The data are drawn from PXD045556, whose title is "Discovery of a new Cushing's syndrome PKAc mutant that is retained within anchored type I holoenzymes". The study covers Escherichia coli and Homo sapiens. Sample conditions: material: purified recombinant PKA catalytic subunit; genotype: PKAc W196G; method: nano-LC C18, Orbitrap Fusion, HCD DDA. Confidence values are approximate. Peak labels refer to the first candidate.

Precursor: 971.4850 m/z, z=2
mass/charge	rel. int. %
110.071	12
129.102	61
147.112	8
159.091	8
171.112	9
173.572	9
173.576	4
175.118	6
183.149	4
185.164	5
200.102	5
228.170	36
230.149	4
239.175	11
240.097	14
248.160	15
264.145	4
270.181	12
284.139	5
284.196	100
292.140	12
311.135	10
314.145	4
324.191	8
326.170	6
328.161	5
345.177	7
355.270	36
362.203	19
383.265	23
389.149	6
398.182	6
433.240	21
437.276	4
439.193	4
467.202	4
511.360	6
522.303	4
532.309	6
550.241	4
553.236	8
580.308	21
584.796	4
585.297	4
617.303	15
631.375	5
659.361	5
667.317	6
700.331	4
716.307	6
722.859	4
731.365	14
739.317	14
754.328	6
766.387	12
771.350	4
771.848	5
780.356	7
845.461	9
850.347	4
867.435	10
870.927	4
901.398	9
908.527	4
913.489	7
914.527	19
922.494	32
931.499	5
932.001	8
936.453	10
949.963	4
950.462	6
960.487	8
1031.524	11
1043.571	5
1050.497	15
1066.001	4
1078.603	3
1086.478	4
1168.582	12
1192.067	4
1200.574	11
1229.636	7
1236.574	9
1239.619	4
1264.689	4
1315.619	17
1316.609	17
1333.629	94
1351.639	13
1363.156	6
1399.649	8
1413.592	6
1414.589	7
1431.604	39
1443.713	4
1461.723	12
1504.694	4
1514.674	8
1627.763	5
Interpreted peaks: y1+ +K at 147.112; y2+ +T at 248.160; y3+ +N at 362.203; y4+ +A at 433.240; y5+ +F at 580.308; y6+ +W at 766.387; y7+ +T at 867.435; y11+ at 1431.604; y11++ at 716.307; y12++ +K at 780.356; b2+ +LG at 171.112; b3+ +I at 284.196; b4+ +V at 383.265; b5+ +K at 511.360; b8+ +PWN at 908.527; y1-H2O+ at 129.102; y2-H2O+ at 230.149; y3-NH3+ at 345.177; y8-H3PO4+ at 936.453; y9-H3PO4+ at 1050.497; y10-H3PO4+ at 1236.574; y11-H3PO4+ at 1333.629; y11-H2O+ at 1413.592; y11-NH3+ at 1414.589; y11-H3PO4++ at 667.317; y12-H3PO4+ at 1461.723; y12-H3PO4++ at 731.365; y12-H2O++ at 771.350; y12-NH3++ at 771.848; b10-H3PO4+ at 1078.603; b11-H3PO4+ at 1264.689; a4+ at 355.270; precursor-H3PO4++ at 922.494; internal-VK at 228.170; internal-GIV at 270.181; internal-PW at 284.139; internal-PWN at 398.182; imm(W) at 159.091
Top hit: LGIVKPWNS[+79.9663]TWFANTK
Match probability: 0.95
Not ruled out: nothing close
Mods: phosphorylation on S9 | Chemical formula: C89H133N22O25P | Monoisotopic mass: 1940.9550 Da | Neutral mass: 1940.955 Da